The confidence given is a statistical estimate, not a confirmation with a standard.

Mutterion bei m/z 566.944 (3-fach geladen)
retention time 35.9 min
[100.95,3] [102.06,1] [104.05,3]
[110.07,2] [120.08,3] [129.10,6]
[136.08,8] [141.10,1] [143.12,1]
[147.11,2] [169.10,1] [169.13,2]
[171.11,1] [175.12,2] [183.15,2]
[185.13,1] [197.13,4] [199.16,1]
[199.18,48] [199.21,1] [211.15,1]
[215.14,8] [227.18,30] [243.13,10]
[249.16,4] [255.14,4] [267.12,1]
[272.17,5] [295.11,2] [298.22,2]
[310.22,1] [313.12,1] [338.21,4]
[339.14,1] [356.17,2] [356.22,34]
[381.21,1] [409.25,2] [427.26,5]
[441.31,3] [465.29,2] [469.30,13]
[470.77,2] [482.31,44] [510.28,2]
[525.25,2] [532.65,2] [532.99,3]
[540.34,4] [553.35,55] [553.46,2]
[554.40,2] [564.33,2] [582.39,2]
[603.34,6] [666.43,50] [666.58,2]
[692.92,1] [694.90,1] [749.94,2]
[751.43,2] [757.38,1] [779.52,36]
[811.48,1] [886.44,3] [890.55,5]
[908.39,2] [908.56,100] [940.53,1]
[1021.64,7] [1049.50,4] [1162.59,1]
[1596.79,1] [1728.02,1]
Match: ELMYIYEDYFGKK [90%]
PTMs: none | Monoisotopic mass: 1697.8011 Da | Cleavages seen: 5 of 12 | Protein match: Homocitrate synthase NifV (SAMN02745219_02409, A0A1M6IT90) | Location: 376-388 | Order not shown by the fragments: E1-L2, M3-Y4, E7-K12
Fragment matches:
102.06	a1
104.05	imm(M)
120.08	imm(F)
129.10	y1-H2O
136.08	imm(Y)
147.11	y1
215.14	a2
243.13	b2
356.17	b3-H2O
525.25	y8^2
886.44	y7
1049.50	y8
1162.59	y9

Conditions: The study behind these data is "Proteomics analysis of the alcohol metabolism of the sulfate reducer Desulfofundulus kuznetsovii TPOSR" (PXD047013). Organism: Desulfofundulus sp. TPOSR. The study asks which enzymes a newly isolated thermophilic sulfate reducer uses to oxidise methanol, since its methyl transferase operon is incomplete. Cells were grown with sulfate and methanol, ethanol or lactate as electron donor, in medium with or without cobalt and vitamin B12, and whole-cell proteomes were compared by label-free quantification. Conditions of this sample: strain: TPOSR (DSM 110707); genome: GCF_011393055.1; material: cells; treatment: lactate (20 mM) as electron donor; time: mid-exponential phase. The digest was prepared with trypsin. Run on Orbitrap Exploris 480, fragmented with HCD.